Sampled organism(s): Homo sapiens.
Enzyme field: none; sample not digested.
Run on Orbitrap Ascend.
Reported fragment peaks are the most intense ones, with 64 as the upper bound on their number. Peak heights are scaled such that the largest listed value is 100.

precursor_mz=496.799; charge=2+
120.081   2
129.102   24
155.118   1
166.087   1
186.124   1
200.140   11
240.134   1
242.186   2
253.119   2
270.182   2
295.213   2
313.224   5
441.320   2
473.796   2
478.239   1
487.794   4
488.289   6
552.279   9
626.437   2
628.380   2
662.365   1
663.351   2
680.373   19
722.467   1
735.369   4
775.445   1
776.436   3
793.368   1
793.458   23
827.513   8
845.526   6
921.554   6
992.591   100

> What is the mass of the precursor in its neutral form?
It is 991.583 Da, since (m/z − 1.00728) × 2 gives that value.

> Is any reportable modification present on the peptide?
No reportable modification.

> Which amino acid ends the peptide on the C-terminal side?
The residue is phenylalanine (F).

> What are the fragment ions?
y(1)	166.087
y(2)	253.119
y(5)	552.279
y(6)	680.373
y(7)	793.458
y(8)	921.554
b(2)	200.140
b(3)	313.224
b(4)	441.320
b(6)	626.437
b(8)	827.513
y(6)-18	662.365
y(6)-17	663.351
y(7)-18	775.445
y(7)-17	776.436
b(3)-18	295.213
b(7)-18	722.467
precursor-18(2+)	487.794
precursor-17(2+)	488.289
precursor	992.591
int KG	186.124
int KI	242.186
immonium F	120.081

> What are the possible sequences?
  AKIKGKNSF	0.99

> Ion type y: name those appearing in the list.
y1, y2, y5, y6, y7 and y8.